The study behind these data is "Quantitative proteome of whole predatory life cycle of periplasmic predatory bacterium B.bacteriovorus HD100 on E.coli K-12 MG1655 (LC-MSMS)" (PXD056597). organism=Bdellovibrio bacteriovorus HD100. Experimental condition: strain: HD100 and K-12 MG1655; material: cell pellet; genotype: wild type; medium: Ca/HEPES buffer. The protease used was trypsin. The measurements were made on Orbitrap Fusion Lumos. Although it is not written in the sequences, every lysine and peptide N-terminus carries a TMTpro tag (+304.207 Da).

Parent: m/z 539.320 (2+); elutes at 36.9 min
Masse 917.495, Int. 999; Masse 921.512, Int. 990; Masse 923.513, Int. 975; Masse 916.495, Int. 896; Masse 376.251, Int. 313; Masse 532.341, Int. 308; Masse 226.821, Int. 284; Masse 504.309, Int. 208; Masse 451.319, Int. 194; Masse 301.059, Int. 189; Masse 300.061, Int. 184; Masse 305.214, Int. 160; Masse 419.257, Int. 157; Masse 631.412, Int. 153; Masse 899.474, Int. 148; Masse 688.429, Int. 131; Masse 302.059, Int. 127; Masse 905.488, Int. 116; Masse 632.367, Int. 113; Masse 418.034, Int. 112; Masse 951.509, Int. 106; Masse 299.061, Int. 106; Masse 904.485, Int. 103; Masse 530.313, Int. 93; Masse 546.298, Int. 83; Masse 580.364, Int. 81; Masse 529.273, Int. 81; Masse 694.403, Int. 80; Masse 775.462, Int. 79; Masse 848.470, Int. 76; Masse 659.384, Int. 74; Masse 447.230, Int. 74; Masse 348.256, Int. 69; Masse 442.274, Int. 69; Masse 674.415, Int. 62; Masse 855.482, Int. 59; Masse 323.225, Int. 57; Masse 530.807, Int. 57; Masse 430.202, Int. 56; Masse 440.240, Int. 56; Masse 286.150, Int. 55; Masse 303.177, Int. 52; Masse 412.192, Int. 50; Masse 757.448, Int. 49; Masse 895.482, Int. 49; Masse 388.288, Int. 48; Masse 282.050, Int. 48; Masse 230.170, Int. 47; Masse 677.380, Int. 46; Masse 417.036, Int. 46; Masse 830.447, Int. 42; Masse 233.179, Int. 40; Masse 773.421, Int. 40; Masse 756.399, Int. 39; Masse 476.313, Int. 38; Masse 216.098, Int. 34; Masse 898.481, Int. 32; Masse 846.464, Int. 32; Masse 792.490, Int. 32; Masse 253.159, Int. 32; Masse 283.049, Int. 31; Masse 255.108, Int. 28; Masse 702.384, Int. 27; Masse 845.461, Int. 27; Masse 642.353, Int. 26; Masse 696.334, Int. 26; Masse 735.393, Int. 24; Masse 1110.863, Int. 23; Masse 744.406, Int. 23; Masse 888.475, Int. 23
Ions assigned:
303.18  y_2 +QR
447.23  y_4 +GS
546.30  y_5 +V
659.38  y_6 +L
419.26  b_1 +N
532.34  b_2 +L
631.41  b_3 +V
688.43  b_4 +G
775.46  b_5 +S
286.15  y_2-NH3
430.20  y_4-NH3
529.27  y_5-NH3
642.35  y_6-NH3
757.45  b_5-H2O
530.31  parent-H2O++
530.81  parent-NH3++
305.21  intact tag
Interpretation: NLVGSQR 0.99
PTMs: only the fixed ones
Calculated monoisotopic mass: 1076.6263 Da
Share of listed intensity explained: 18%
Measured neutral mass: 1076.625 Da
Residues whose order the peaks leave open: Q6-R7